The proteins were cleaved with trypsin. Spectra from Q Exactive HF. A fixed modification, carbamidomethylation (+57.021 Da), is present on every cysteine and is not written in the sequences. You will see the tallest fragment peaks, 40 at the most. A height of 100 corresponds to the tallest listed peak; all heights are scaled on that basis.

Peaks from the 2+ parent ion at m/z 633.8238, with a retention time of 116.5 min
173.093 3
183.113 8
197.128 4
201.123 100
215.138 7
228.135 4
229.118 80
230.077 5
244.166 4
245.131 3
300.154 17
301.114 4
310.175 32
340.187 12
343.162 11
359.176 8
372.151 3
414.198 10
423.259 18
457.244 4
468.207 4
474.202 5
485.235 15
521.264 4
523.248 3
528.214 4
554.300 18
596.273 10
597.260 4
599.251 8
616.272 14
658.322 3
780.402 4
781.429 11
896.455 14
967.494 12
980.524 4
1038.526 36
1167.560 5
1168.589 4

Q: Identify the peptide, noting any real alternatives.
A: VEAADNLMIYK - 0.99

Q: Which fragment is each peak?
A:
* 201.12 = a2
* 228.14 = int NL
* 229.12 = b2
* 230.08 = int DN
* 245.13 = int LM
* 300.15 = b3
* 301.11 = int ADN
* 310.18 = y2
* 343.16 = int DNL
* 359.18 = int NLM
* 372.15 = int AADN
* 414.20 = int ADNL
* 423.26 = y3
* 468.21 = b5-H2O
* 474.20 = int DNLM
* 554.30 = y4
* 781.43 = y6
* 896.46 = y7
* 967.49 = y8
* 1038.53 = y9
* 1167.56 = y10

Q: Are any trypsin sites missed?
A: None.

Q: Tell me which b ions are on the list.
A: b2 and b3.